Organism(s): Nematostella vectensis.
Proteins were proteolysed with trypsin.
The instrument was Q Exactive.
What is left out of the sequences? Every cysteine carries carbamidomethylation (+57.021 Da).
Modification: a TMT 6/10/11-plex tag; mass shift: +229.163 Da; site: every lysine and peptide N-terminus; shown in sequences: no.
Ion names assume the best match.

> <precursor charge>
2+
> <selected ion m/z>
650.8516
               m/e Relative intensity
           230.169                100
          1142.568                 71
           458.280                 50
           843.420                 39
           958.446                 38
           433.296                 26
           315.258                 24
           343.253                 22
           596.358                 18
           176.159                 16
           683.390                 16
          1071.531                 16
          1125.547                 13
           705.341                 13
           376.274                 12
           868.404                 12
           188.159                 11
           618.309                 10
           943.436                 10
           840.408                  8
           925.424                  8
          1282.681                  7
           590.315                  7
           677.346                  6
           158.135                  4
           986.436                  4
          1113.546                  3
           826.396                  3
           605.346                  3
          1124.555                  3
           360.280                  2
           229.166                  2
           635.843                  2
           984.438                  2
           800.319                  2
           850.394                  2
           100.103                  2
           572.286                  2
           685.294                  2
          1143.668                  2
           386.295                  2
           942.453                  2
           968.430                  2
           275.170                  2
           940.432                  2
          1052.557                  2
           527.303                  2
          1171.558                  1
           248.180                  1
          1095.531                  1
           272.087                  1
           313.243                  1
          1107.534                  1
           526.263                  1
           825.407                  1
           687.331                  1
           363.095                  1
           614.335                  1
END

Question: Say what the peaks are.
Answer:
ion	m/z
y1 +K	376.274
y2 +G	433.296
y3 +Y	596.358
y4 +S	683.390
y5 +C	843.420
y6 +D	958.446
b1 +I	343.253
b2 +D	458.280
b3 +C	618.309
b4 +S	705.341
b5 +Y	868.404
b6 +G	925.424
y5-H2O	825.407
y5-NH3	826.396
y6-H2O	940.432
b4-H2O	687.331
b5-H2O	850.394
a1	315.258
a3	590.315
a4	677.346
a5	840.408
internal DCS	363.095
tag ion	230.169

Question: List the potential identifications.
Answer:
  IDCSYGK [99%]

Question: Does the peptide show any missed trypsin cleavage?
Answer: No site was missed.

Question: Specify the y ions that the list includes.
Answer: y1, y2, y3, y4, y5 and y6.

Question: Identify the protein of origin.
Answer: Uncharacterized protein (NEMVEDRAFT_v1g214879, A7SNB0), residues 95 to 101.